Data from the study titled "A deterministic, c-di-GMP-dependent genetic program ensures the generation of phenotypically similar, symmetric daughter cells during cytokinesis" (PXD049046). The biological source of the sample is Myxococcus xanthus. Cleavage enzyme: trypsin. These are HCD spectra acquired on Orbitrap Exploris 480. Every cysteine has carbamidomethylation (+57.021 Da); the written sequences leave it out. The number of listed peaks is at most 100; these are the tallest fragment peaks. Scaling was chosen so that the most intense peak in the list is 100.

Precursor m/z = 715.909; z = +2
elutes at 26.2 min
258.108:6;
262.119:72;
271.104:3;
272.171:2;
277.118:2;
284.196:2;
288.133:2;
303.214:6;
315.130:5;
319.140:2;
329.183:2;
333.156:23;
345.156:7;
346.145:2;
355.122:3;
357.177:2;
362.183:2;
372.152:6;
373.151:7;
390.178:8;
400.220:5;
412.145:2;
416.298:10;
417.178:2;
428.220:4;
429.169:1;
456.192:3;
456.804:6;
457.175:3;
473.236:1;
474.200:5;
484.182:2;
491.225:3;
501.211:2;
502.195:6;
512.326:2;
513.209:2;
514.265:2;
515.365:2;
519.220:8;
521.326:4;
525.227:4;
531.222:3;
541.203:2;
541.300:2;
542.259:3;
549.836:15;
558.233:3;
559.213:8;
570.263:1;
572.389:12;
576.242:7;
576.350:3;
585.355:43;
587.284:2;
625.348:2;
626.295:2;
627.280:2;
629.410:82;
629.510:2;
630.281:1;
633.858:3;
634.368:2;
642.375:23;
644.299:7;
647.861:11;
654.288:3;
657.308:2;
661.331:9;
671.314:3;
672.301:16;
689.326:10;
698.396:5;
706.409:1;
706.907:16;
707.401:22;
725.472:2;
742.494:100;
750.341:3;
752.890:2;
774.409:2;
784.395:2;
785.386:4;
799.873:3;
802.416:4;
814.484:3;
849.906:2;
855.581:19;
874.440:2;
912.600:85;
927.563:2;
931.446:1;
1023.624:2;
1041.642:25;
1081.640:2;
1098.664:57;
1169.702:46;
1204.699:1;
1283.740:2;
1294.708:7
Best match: FNAGEGIIGGVLKR [99%]
Modified residues: none; Share of listed intensity explained: 85%; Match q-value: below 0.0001
Interpreted peaks: y7 742.494; y9 912.600; y6 629.410; b2 262.119; y11 1098.664; y12 1169.702; y12 2+ 585.355; y10 1041.642; b3 333.156; y13 2+ 642.375; precursor-NH3 2+ 707.401; y8 855.581; b7-NH3 672.301; precursor-H2O 2+ 706.907; y11 2+ 549.836; y5 572.389; b7 689.326; y3 416.298; a7 661.331; b5 519.220; b4 390.178; b6-NH3 559.213; b4-NH3 373.151; b6 576.242; b5-NH3 502.195; y2 303.214; internal NAGE 372.152; y9 2+ 456.804; internal AGE 258.108; internal AGEG 315.130; y10 2+ 521.326; b8-NH3 785.386; b8 802.416; b7-H2O 671.314; a5 491.225; y13-NH3 2+ 633.858; b6-H2O 558.233; y12-H2O 2+ 576.350; y4 515.365; b5-H2O 501.211; y13 1283.740; internal GEGI 357.177; y10-H2O 1023.624; internal GII 284.196; y7-NH3 725.472; a4 362.183; b8-H2O 784.395; y11-NH3 1081.640